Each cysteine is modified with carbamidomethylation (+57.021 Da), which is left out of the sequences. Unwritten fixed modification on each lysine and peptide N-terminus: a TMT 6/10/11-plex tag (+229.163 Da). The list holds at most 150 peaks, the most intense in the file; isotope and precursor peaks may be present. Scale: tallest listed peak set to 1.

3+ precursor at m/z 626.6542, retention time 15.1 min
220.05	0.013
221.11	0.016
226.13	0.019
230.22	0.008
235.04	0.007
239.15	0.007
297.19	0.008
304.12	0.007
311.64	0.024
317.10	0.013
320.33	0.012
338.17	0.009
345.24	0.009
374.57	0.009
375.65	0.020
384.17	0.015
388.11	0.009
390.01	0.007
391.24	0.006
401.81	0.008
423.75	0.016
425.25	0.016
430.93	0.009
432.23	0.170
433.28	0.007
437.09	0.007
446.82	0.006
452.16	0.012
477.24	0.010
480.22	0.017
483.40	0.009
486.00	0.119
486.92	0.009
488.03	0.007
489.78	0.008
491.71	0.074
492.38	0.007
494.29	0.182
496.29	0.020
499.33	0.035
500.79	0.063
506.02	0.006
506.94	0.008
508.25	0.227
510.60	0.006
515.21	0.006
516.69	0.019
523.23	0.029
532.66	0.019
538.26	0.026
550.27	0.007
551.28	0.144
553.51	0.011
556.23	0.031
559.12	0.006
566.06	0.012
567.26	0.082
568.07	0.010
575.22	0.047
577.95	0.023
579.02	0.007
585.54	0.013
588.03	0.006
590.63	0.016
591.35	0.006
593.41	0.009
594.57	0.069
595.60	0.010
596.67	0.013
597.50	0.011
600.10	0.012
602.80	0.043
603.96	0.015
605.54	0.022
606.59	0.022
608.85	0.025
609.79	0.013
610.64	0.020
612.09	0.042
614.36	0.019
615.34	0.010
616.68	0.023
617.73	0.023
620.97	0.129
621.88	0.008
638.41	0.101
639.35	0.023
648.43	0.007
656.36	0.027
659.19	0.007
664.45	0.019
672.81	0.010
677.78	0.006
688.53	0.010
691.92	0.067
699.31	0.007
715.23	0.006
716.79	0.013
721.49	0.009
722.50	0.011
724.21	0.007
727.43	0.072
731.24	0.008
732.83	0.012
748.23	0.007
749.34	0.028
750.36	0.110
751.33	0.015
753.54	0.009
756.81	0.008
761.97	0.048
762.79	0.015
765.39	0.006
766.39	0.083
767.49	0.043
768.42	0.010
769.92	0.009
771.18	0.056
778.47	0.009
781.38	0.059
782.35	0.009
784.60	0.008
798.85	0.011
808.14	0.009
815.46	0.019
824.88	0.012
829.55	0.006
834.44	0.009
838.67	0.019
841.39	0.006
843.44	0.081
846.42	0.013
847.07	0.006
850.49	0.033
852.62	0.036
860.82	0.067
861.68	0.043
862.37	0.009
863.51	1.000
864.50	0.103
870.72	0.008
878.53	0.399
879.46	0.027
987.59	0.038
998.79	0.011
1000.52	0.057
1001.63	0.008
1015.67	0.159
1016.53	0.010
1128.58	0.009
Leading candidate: SYAAQQHPQAAASYR (confident)
Modifications: only the fixed ones; Intensity explained: 60%; Backbone bonds with an ion: 12 of 14; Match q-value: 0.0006; Observed mass: 1876.941 Da; Peptide ends: one end was not made by the enzyme
Ions assigned:
| m/z | ion |
|---|---|
| 432.23 | y8 2+ |
| 496.29 | y4 |
| 500.79 | y9 2+ |
| 508.25 | b7 2+ |
| 523.23 | a3 |
| 551.28 | b3 |
| 567.26 | y5 |
| 568.07 | y5 M+1 |
| 638.41 | y6 |
| 639.35 | y6 M+1 |
| 656.36 | b10 2+ |
| 691.92 | b11 2+ |
| 727.43 | b12 2+ |
| 750.36 | b5 |
| 751.33 | b5 M+1 |
| 766.39 | y7 |
| 767.49 | y7 M+1 |
| 771.18 | b13 2+ |
| 781.38 | y14 2+ |
| 843.44 | b14-H2O 2+ |
| 852.62 | b14 2+ |
| 863.51 | y8 |
| 864.50 | y8 M+1 |
| 878.53 | b6 |
| 879.46 | b6 M+1 |
| 1000.52 | y9 |
| 1001.63 | y9 M+1 |
| 1015.67 | b7 |
| 1016.53 | b7 M+1 |

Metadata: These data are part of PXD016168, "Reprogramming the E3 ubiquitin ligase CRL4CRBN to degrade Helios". Organism(s): Homo sapiens. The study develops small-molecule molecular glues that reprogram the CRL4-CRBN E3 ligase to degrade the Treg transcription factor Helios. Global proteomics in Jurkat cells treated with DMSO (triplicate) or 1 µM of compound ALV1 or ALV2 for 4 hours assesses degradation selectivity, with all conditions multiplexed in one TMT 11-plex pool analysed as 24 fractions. Experimental condition: run type: fraction series; strain: Jurkat; material: cells; health: T-cell acute lymphoblastic leukemia cell line; time: 4 hours; tmt channels: vehicle (DMSO) x3, ALV1 1 µM, ALV2 1 µM; fraction: 8. Protease used: trypsin. Acquired on Orbitrap Fusion Lumos with CID. Fragment m/z values are accurate only to about 0.5.